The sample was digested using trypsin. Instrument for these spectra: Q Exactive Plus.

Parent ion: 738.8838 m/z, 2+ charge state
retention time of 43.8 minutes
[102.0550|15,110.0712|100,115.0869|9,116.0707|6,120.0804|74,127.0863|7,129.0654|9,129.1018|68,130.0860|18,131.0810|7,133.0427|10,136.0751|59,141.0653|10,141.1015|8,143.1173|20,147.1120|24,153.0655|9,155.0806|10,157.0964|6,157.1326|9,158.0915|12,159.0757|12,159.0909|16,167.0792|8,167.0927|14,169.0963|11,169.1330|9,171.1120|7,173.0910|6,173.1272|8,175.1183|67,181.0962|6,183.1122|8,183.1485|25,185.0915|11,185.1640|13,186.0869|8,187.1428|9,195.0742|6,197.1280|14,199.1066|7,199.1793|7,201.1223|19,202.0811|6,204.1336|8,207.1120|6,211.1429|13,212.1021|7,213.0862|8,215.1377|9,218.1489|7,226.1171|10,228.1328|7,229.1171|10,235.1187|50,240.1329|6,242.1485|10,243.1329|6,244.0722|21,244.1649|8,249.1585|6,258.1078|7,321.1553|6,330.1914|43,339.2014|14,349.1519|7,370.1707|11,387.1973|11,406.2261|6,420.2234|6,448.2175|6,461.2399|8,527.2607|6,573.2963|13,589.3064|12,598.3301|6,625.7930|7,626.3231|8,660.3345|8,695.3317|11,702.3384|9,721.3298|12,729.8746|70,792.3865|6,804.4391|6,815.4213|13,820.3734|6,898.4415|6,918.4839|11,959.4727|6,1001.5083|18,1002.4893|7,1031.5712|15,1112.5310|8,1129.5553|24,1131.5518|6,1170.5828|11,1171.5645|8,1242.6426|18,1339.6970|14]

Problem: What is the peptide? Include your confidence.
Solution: HPIQWLESVPDR - 0.99

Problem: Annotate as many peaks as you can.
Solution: 102.0550 E immonium; 110.0712 H immonium; 158.0915 y1-NH3+; 159.0909 W immonium; 175.1183 y1+; 235.1187 b2+; 330.1914 b3-H2O+; 339.2014 internal PIQ; 370.1707 y3-NH3+; 387.1973 y3+; 573.2963 y5+; 702.3384 y6+; 729.8746 prec-H2O++; 815.4213 y7+; 1001.5083 y8+; 1112.5310 y9-NH3+; 1129.5553 y9+; 1170.5828 b10-NH3+; 1242.6426 y10+; 1339.6970 y11+

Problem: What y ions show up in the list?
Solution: y1, y3, y5, y6, y7, y8, y9, y10 and y11.

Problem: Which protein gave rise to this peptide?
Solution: Uncharacterized protein (PTTT1_LOCUS41016, A0A8J9TJG3), residues 12 to 23.

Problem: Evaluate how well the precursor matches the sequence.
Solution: Against the calculated m/z of 738.8833, the error is +0.6 ppm.

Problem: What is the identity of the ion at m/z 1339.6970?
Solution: That peak, m/z 1339.6970, is y11+: the last 11 residues (PIQWLESVPDR), charge 1+.